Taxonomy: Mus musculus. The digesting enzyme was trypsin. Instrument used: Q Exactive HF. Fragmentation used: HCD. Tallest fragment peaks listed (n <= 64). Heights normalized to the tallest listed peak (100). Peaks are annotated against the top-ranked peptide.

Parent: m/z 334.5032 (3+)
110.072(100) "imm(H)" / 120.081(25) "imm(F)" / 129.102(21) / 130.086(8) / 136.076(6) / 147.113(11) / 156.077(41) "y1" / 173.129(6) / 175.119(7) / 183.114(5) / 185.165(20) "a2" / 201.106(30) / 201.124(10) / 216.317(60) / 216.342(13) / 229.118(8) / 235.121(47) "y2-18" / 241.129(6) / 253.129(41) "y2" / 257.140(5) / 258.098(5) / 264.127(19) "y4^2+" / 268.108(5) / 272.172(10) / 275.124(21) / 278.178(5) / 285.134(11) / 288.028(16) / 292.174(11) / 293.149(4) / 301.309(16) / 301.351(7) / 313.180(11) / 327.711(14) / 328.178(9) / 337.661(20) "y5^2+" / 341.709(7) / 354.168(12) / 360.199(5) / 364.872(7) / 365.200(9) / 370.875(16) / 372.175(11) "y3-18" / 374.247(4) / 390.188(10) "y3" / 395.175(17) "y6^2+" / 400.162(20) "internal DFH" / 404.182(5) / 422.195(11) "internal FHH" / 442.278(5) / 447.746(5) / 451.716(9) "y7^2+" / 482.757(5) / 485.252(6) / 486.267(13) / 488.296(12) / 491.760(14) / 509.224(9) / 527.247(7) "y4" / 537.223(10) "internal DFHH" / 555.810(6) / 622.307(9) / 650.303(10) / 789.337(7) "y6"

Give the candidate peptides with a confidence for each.
VLDFHHPH, probability 0.99

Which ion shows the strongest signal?
That peak, m/z 110.072, is imm(H): the immonium ion of histidine.

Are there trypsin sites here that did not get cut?
Count: 0.